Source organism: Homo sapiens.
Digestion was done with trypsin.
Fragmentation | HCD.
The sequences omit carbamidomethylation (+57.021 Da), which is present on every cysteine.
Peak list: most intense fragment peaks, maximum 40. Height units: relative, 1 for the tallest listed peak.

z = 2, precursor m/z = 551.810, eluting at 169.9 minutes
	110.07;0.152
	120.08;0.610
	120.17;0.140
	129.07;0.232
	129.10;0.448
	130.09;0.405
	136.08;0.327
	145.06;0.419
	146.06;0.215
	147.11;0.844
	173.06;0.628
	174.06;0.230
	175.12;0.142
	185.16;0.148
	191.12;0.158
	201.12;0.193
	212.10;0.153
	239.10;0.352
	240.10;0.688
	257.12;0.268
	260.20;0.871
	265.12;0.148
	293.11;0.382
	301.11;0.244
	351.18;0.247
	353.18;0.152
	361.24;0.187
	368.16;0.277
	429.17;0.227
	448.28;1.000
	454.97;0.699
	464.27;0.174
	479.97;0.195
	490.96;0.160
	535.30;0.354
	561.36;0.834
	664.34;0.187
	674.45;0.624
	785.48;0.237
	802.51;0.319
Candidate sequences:
1. (+43.01)-EQQLLSTLK [99%]
Formula: C47H83N13O17; Theoretical neutral mass: 1101.6030 Da; Cleavages seen: 8 of 8; Order not fixed by the main ion series: none
Ions assigned: 448.28 y4; 260.20 y2; 147.11 y1; 561.36 y5; 173.06 b1; 674.45 y6; 129.10 y1-H2O; 145.06 a1; 130.09 y1-NH3; 802.51 y7; 257.12 QQ internal; 301.11 b2; 785.48 y7-NH3; 429.17 b3; 201.12 LS internal; 361.24 y3